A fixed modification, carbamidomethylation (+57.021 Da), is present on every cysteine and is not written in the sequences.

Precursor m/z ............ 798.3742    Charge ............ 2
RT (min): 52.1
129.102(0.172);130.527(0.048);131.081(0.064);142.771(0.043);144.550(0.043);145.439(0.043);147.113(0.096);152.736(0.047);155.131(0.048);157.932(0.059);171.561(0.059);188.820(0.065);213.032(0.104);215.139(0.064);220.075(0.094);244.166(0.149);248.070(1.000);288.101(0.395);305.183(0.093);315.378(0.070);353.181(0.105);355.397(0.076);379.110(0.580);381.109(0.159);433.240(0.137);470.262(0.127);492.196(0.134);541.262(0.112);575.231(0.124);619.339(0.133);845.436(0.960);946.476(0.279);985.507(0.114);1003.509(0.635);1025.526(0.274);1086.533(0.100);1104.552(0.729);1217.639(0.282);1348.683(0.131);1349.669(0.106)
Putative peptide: SCMLTGTPESVQSAK, probability 99%
PTMs: only the fixed ones
Formula: C64H110N18O25S2
Matched intensity: 73%
Residues whose order the peaks leave open: S1-C2, P8-E9, S10-V11, S13-A14
Fragment ions:
129.102(0.172) "y1-H2O";130.527(0.048) "none";131.081(0.064) "none";142.771(0.043) "none";144.550(0.043) "none";145.439(0.043) "none";147.113(0.096) "y1";152.736(0.047) "none";155.131(0.048) "none";157.932(0.059) "none";171.561(0.059) "none";188.820(0.065) "none";213.032(0.104) "none";215.139(0.064) "internal LT";220.075(0.094) "a2";244.166(0.149) "none";248.070(1.000) "b2";288.101(0.395) "none";305.183(0.093) "y3";315.378(0.070) "none";353.181(0.105) "none";355.397(0.076) "none";379.110(0.580) "b3";381.109(0.159) "none";433.240(0.137) "y4";470.262(0.127) "none";492.196(0.134) "b4";541.262(0.112) "internal PESVQ";575.231(0.124) "b5-H2O";619.339(0.133) "y6";845.436(0.960) "y8";946.476(0.279) "y9";985.507(0.114) "none";1003.509(0.635) "y10";1025.526(0.274) "none";1086.533(0.100) "y11-H2O";1104.552(0.729) "y11";1217.639(0.282) "y12";1348.683(0.131) "y13";1349.669(0.106) "none"

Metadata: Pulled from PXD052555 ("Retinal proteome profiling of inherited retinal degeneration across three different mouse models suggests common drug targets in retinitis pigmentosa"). The origin of the sample is Mus musculus. Enzymatic digestion was performed using trypsin. The measurements used Q Exactive as the mass spectrometer and HCD for fragmentation.